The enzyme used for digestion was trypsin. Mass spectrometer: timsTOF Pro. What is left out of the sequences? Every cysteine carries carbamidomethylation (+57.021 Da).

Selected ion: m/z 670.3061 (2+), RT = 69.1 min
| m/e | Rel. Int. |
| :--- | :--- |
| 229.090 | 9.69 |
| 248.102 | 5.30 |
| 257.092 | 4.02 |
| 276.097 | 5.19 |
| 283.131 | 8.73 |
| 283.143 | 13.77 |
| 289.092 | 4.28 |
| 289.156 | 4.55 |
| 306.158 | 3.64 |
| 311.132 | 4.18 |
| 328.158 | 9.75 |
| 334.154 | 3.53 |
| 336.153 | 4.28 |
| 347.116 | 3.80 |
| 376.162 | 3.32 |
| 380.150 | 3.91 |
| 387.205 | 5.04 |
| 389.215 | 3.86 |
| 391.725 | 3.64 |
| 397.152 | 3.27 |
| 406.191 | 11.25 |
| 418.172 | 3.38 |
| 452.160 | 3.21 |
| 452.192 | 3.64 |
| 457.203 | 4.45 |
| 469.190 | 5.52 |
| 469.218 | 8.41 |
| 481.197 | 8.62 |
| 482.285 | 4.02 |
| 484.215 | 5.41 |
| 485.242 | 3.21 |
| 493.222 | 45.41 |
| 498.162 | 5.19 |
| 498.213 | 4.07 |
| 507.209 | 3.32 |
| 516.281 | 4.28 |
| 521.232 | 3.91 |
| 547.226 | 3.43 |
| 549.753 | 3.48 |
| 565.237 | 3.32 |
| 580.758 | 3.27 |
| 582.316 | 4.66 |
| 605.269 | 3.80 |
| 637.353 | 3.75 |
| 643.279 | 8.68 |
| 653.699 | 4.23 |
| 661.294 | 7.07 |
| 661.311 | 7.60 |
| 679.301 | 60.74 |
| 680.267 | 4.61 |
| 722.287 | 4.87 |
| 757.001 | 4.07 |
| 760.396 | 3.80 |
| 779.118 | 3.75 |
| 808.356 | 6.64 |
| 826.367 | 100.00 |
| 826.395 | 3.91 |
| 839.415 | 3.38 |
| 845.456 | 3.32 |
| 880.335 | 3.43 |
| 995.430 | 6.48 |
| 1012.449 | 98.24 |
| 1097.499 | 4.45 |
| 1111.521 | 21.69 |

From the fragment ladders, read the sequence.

Precursor: m/z 670.3061; charge: 2+; neutral mass: 1338.598 Da.

The y ions, taken from the C-terminus, build up from water plus a proton (19.018):
y 406.191: +387.173 = a gap that this step does not resolve
y 493.222: +87.031 = S
y 679.301: +186.079 = W
y 826.367: +147.066 = F
y 1012.449: +186.082 = W
y 1111.521: +99.072 = V
Step from the last y ion to MH+: 228.08 = a gap that could be M + P, or N + N

Reading from the N-terminal end, the b series starts at a proton (1.007):
b2 229.090: +228.083 = a gap that could be M + P, or N + N
b3 328.158: +99.068 = V
b5 661.311: +333.153 = a gap that could be F + W

From these steps alone: [228.083]VWFWS[387.173].

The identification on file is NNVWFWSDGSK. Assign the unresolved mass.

Gap 228.083 -> NN (228.086)
Gap 387.173 -> DGSK (387.175)
Calculated mass 1338.599 Da; observed 1338.598 Da.

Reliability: 0.99
Labelled peaks:
229.090	b2
306.158	internal WF-CO
311.132	b3-NH3
328.158	b3
334.154	internal WF
347.116	internal SDGS
406.191	y4
493.222	y5
498.213	y8-NH3++
661.294	prec-H2O++
661.311	b5
679.301	y6
808.356	y7-H2O
826.367	y7
995.430	y8-NH3
1012.449	y8
1111.521	y9